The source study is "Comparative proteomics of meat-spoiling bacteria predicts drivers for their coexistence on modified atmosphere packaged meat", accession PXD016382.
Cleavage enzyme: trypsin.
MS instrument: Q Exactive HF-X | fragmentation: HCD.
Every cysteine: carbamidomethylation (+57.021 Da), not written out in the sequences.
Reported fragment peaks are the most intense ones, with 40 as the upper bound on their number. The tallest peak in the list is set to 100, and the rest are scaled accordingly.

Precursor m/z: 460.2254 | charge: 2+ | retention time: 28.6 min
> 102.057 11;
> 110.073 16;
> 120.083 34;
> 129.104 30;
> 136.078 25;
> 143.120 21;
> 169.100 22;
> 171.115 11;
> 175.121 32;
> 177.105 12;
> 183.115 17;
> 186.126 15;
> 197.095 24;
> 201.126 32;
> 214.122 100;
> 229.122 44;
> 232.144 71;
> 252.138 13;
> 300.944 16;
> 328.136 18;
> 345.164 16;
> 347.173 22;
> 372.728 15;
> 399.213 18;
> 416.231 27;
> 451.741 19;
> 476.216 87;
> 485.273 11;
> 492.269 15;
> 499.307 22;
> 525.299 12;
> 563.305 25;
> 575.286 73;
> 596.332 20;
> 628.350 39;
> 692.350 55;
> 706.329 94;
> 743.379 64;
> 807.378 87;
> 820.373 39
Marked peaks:
mz,ion
175.121,y(1)
232.144,y(2)
347.173,y(3)
476.216,y(4)
575.286,y(5)
706.329,y(6)
820.373,y(7)
214.122,b(2)
345.164,b(3)
197.095,b(2)-NH3
328.136,b(3)-NH3
186.126,a(2)
102.057,immonium E
Top candidate: VNMVEDGR, probability 0.99
Modifications: none | Formula: C36H62N12O14S | Share of listed intensity explained: 45% | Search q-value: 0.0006 | Protein's organism: Brochothrix thermosphacta | Observed mass: 918.436 Da | Order not shown by the fragments: none
Probably co-isolated: IDEAM(+15.99)VAR/2 at m/z 460.74, with b(2) 229.122, y(4) 492.269, y(5) 563.305, y(6) 692.350, y(7) 807.378